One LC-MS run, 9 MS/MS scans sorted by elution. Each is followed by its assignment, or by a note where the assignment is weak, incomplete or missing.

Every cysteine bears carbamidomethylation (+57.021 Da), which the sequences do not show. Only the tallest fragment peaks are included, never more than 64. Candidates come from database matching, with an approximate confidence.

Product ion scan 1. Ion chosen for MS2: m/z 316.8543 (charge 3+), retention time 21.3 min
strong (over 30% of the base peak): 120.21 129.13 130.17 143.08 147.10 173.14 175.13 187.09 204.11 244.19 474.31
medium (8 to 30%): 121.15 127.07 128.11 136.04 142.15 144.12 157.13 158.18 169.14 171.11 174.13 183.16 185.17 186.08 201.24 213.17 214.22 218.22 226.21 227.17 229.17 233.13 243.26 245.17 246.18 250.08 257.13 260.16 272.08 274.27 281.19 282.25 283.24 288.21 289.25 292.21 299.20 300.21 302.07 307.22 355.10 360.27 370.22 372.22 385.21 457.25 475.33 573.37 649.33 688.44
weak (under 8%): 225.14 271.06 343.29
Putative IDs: {"ATAQIGFIK": "probable, 95%"}
Bonds covered: 6 of 8 | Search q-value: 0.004 | Residues the ladder does not order: A1-T2, I5-G6
Peak assignments:
129.13,y1-H2O
173.14,b2
147.10,y1
120.21,immonium F
244.19,b3
204.11,y3 2+
187.09,b4 2+
243.26,b5 2+ or y2-NH3
372.22,b4
260.16,y2

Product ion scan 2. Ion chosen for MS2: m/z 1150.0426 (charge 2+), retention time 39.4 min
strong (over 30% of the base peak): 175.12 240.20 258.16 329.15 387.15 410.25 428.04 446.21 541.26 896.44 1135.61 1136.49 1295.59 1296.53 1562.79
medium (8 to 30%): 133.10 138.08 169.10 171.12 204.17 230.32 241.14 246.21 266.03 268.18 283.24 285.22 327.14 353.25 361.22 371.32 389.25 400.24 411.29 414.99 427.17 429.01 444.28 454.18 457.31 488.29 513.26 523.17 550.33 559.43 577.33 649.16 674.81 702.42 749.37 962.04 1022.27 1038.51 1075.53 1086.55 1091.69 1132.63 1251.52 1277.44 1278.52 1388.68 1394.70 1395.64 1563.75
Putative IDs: {"STSSTLCPAVCPAAGHTLTPDR": "confident, 99%"}
Bonds covered: 11 of 21 | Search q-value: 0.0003 | Residues the ladder does not order: S1-L6, P8-A9, G15-H16, T17-L18, P20-D21
Peak assignments:
1135.61,y11
1295.59,y12
175.12,y1
258.16,b3-H2O
1136.49,y11 iso1
1296.53,y12 iso1
387.15,y3
1562.79,y15
896.44,y8
446.21,b5-H2O
1394.70,y13
488.29,y4
1563.75,y15 iso1
702.42,y6
171.12,b2-H2O
559.43,y11-H2O 2+ or b6-H2O
1395.64,y13 iso1
1038.51,y10
577.33,b6

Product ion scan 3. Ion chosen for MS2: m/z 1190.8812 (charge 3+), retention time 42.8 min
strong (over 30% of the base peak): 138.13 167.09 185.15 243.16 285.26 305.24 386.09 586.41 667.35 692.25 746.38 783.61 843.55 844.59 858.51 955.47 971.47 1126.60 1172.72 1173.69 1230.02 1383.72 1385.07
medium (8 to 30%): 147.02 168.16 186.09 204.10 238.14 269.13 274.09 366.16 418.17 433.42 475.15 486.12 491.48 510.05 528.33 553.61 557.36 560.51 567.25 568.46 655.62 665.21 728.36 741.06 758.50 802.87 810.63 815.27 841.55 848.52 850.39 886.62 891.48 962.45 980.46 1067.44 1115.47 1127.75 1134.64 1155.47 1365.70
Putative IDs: {"AEPSAATQSHSISSSSFGAEPSAPGGGGSPGACPALGTK": "probable, 90%"}
Bonds covered: 12 of 38 | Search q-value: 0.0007 | Residues the ladder does not order: A1-S9, I12-A23, P24-G26, G28-S29, P30-A32, P34-A35, G37-T38
Peak assignments:
971.47,y10
1383.72,y16
586.41,y6
1172.72,y13
746.38,y7
1173.69,y13 iso1
305.24,y3
843.55,b9
147.02,y1
1365.70,y16-H2O
962.45,b10-H2O
1067.44,b11
418.17,y4
980.46,b10
1115.47,y12

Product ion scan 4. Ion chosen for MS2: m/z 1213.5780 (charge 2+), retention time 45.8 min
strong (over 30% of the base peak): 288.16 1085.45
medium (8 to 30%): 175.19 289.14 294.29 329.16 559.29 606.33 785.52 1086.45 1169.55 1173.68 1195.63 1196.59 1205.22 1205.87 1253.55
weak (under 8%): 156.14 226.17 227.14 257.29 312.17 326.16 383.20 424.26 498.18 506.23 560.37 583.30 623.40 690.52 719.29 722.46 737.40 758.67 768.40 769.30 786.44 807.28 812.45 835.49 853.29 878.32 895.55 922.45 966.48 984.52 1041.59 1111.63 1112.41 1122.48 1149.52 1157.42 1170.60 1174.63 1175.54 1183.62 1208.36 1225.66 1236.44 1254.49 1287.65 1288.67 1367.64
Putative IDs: {"RGDFFYHSENPKYPEVGDLR": "probable, 90%"}
Bonds covered: 9 of 19 | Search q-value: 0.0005 | Residues the ladder does not order: R1-D3, H7-E9, P11-Y13, P14-E15, V16-D18
Peak assignments:
288.16,y2
175.19,y1
329.16,b3
1173.68,y10
1253.55,b10
559.29,y5
785.52,y7
606.33,b5-NH3
623.40,b5
312.17,b3-NH3
1174.63,y10 iso1
895.55,a7
786.44,b6
1254.49,b10 iso1
1287.65,y11
1111.63,a9
1225.66,a10
1122.48,b9-NH3
1288.67,y11 iso1
560.37,y5 iso1

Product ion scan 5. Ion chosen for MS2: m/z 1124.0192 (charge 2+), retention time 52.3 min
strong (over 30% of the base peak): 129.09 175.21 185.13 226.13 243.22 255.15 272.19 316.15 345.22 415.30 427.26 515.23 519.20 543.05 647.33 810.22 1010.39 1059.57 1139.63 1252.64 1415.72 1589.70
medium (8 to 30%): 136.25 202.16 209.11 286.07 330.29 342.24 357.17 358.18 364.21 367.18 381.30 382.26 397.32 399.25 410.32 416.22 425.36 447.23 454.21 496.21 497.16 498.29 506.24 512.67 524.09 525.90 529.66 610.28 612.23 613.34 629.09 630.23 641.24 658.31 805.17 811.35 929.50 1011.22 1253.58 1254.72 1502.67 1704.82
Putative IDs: {"KNSNVDSSYLESLYQSCPR": "confident, 99%"}
Bonds covered: 14 of 18 | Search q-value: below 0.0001 | Residues the ladder does not order: K1-N2, N4-V5, S12-L13, S16-C17
Peak assignments:
1252.64,y10
1010.39,y8
1139.63,y9
272.19,y2
810.22,y6
1415.72,y11
647.33,y5
427.26,b4-NH3
1589.70,y13
515.23,a5
543.05,b5
519.20,y4
175.21,y1
243.22,b2
226.13,b2-NH3
136.25,immonium Y
1011.22,y8 iso1
498.29,b9 2+
1704.82,y14
1502.67,y12
1253.58,y10 iso1
658.31,b6
811.35,y6 iso1
330.29,b3
641.24,b6-NH3

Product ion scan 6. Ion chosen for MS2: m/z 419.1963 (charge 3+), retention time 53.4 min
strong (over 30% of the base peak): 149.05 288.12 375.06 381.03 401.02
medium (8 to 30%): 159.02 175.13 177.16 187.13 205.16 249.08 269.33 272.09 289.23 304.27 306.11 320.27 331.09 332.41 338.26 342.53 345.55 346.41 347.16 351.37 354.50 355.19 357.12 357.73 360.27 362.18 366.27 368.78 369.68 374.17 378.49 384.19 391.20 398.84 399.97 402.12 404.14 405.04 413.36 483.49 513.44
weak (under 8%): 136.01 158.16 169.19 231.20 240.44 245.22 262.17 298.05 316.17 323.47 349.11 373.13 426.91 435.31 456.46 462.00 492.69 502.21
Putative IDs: {"M(+15.99)GTAFSAGAEAAR": "possible, 45%", "APWFFSEESR": "unlikely, 30%"}
More than one sequence is compatible with the scan.
Peak assignments for the first candidate:
288.12,y6 2+ or b3-H2O
306.11,b3 or b6 2+
175.13,y1
205.16,b2
323.47,y7 2+

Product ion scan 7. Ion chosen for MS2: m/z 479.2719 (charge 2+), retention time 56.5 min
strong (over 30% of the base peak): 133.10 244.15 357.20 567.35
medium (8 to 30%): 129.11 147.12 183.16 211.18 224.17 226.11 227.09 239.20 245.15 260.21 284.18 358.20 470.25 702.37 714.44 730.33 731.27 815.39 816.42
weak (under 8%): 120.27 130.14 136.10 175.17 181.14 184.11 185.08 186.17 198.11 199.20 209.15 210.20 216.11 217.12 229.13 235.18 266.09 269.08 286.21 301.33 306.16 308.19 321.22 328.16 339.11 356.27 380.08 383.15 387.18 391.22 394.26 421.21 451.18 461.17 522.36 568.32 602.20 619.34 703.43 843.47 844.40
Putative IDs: {"ENLPFPLK": "likely, 75%", "LLPFEGPGK": "unlikely, 10%"}
More than one sequence is compatible with the scan.
Peak assignments for the first candidate:
357.20,b3 or y3
244.15,b2
227.09,b2-NH3
714.44,y6
147.12,y1
470.25,precursor-H2O 2+
129.11,y1-H2O
260.21,y2
226.11,b2-H2O
216.11,a2

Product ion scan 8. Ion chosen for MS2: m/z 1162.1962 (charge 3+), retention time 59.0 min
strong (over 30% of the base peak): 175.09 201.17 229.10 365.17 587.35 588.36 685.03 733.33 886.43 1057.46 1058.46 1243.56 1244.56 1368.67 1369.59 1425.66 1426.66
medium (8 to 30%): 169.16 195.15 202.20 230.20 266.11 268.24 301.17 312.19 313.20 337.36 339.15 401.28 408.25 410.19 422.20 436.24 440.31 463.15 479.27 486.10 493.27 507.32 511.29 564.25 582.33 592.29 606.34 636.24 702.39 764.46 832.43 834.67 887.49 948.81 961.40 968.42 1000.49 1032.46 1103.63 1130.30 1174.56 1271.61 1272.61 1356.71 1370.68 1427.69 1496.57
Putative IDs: {"DITQATNSHFTHGEMQDQSIWGNPSDGELIR": "probable, 90%"}
Bonds covered: 11 of 30 | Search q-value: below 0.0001 | Residues the ladder does not order: D1-I2, T3-H9, F10-S19, P24-S25, G27-E28
Peak assignments:
587.35,y5
1243.56,y11
201.17,a2 or y3 2+
886.43,y8
1425.66,y13-H2O
1057.46,y10
1058.46,y10 iso1
1426.66,y13-H2O iso1
588.36,y5 iso1
229.10,b2
1244.56,y11 iso1
175.09,y1
887.49,y8 iso1
511.29,b5-H2O
1356.71,y12
1000.49,y9
401.28,y3
968.42,b9
702.39,y6
312.19,b3-H2O

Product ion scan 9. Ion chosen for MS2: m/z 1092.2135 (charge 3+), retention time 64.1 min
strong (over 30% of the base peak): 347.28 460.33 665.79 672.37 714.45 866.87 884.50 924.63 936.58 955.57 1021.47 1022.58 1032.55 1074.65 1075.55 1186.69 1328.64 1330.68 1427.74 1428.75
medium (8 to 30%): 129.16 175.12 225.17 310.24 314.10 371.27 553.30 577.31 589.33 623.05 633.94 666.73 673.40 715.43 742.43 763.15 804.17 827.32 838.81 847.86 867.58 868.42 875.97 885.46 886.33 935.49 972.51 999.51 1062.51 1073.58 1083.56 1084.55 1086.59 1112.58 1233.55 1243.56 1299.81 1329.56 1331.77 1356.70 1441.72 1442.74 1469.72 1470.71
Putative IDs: {"RGEIEELQQCLLHSGPPPPDHPDAAEILR": "confident, 99%"}
Bonds covered: 15 of 28 | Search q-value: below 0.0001 | Residues the ladder does not order: R1-L7, P19-H21, P22-D23, A24-L28
Peak assignments:
1021.47,y9 or b18 2+
672.37,y6
714.45,b6 or y13 2+
1330.68,y12
1428.75,b26-H2O 2+
884.50,y8
955.57,b8
665.79,y12 2+
924.63,b16 2+
1328.64,b24-H2O 2+ or a11
1427.74,y13
1083.56,b9
673.40,y6 iso1
1356.70,b11
1441.72,a12
885.46,y8 iso1
1469.72,b12
1243.56,b10
1331.77,y12 iso1
129.16,a1
1233.55,y11
847.86,b14 2+
1084.55,b9 iso1
827.32,b7
875.97,b15 2+
1470.71,b12 iso1
175.12,y1
763.15,y14 2+
804.17,b13 2+
1086.59,precursor-H2O 3+

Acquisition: This sample is of Homo sapiens origin. Enzyme: trypsin. Acquisition: HCD on Q Exactive HF. MS2 resolution: low (0.5 m/z tolerance).